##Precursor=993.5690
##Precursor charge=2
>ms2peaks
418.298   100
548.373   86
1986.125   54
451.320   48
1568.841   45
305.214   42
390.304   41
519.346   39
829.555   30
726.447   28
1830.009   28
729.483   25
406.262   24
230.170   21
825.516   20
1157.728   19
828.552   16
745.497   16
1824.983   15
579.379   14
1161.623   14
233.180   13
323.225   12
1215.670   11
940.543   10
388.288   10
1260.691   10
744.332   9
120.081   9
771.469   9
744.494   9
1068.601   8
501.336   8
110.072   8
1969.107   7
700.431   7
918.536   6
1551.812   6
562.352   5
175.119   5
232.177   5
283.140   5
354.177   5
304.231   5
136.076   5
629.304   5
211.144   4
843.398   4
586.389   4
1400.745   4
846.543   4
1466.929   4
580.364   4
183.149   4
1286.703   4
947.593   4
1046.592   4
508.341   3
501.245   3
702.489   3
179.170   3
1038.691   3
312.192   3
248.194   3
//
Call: (+304.21)-LPANAFQDVFQK(+304.21)
Match confidence: 99%
Could also be: n/a
PTMs: a TMTpro tag on the N-terminus and a TMTpro tag on K12 | Chemical formula: C80[13C]14H146N18[15N]4O24 | Calculated monoisotopic mass: 1985.1231 Da | Mass error: +0.2 ppm | Cleavages seen: 10 of 11 | Neutral mass: 1985.123 Da
What each peak is: {"120.081": "F immonium", "283.140": "internal-PAN", "305.214": "cleaved tag", "354.177": "internal-PANA", "390.304": "a1", "418.298": "b1", "451.320": "y1", "501.245": "internal-PANAF", "562.352": "y2-NH3", "579.379": "y2", "586.389": "b3", "629.304": "internal-PANAFQ", "700.431": "b4", "726.447": "y3", "771.469": "b5", "825.516": "y4", "918.536": "b6", "940.543": "y5", "1046.592": "b7", "1068.601": "y6", "1161.623": "b8", "1215.670": "y7", "1260.691": "b9", "1286.703": "y8", "1400.745": "y9", "1551.812": "y11-NH3", "1568.841": "y11", "1986.125": "precursor"}

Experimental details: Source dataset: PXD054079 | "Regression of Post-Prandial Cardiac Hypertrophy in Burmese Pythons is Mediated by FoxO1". Organism of origin: Python bivittatus. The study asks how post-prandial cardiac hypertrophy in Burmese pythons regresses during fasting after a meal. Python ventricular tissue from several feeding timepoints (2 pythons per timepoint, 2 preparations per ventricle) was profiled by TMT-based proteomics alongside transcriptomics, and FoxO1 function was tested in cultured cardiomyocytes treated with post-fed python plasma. Recorded for this sample: material: heart ventricle tissue; mixed: pooled feeding timepoints (TMT multiplex). Protease: trypsin. Measured on Q Exactive HF-X. Fragment peaks have been charge-reduced to 1+ wherever their charge could be determined.